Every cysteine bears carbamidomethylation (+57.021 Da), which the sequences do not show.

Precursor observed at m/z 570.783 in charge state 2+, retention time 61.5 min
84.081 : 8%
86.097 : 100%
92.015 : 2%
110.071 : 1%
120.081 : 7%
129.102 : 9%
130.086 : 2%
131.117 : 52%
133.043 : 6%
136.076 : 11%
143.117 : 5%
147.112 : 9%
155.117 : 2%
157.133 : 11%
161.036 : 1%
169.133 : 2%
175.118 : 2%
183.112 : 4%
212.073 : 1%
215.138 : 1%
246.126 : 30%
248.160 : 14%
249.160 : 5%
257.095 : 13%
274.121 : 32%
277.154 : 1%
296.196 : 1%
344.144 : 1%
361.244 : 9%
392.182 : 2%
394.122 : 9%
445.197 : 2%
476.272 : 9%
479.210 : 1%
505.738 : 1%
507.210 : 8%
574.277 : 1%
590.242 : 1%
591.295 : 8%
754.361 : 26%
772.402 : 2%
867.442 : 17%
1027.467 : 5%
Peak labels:
m/z 147.112: y1 +K
m/z 248.160: y2 +T
m/z 361.244: y3 +L
m/z 476.272: y4 +D
m/z 591.295: y5 +D
m/z 754.361: y6 +Y
m/z 867.442: y7 +I
m/z 1027.467: y8 +C
m/z 274.121: b2 +LC
m/z 129.102: y1-H2O
m/z 130.086: y1-NH3
m/z 574.277: y5-NH3
m/z 246.126: a2
m/z 215.138: int. LT
m/z 249.160: int. IY-CO
m/z 277.154: int. IY
m/z 344.144: int. DDL
m/z 392.182: int. IYD
m/z 394.122: int. YDD
m/z 507.210: int. IYDD
m/z 84.081: Imm-K-NH3
m/z 86.097: Imm-L/I
m/z 133.043: Imm-C(cam)
m/z 136.076: Imm-Y
Proposed sequence: LCIYDDLTK, 99%
PTMs: only the fixed ones
Formula: C50H81N11O17S
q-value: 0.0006
Organism: Phaeocystis antarctica
Termini: one end was not made by the enzyme

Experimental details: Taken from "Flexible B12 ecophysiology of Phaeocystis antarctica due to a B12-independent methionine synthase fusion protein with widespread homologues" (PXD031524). Origin (species): Phaeocystis antarctica. Enzyme used for proteolysis: trypsin. The instrument used was Q Exactive.